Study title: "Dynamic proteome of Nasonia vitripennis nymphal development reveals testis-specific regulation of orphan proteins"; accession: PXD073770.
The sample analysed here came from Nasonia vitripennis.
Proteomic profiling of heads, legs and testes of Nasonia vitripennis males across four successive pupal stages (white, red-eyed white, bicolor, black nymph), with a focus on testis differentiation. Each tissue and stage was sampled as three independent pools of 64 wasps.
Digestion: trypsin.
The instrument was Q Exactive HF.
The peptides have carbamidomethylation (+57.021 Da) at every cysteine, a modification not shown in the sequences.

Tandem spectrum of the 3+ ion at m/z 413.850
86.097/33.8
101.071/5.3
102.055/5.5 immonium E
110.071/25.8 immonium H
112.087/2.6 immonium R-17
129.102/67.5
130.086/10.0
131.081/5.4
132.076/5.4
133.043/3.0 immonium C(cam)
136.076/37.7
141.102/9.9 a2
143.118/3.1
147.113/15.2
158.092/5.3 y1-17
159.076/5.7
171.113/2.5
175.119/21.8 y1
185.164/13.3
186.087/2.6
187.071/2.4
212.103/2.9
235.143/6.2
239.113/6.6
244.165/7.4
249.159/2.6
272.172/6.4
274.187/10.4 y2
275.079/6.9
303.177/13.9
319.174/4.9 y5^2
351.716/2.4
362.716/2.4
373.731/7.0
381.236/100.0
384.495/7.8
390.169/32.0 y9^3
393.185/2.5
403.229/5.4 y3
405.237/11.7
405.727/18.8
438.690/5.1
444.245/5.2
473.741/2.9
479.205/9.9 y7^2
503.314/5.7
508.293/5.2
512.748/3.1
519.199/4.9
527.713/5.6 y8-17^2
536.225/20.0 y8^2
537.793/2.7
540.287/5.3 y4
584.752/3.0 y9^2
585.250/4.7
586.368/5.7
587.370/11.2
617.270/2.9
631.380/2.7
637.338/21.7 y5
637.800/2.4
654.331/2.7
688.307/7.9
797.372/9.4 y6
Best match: APNCCPHEVR (99%)
Mods: only the fixed ones
Theoretical neutral mass: 1238.5285 Da
Matched intensity: 29%